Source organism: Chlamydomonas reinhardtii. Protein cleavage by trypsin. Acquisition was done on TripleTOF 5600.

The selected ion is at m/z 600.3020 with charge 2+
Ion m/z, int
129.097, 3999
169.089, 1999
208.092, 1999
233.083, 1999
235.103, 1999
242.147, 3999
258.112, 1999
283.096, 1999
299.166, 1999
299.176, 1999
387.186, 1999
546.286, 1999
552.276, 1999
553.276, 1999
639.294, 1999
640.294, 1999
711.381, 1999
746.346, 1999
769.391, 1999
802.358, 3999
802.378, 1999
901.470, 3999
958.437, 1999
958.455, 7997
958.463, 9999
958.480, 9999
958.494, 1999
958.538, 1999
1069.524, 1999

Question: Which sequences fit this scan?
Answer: LQGVYSFEEK (prob. 99%)

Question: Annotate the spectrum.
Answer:
ion	m/z
y4	552.276
y5	639.294
y6	802.358
y8	958.455
b2	242.147
b3	299.176
y3-H2O	387.186

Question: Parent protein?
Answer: Uncharacterized protein (CHLRE_12g516450v5, A8JHY4), residues 32 to 41 (other genes whose proteins hold it: 1).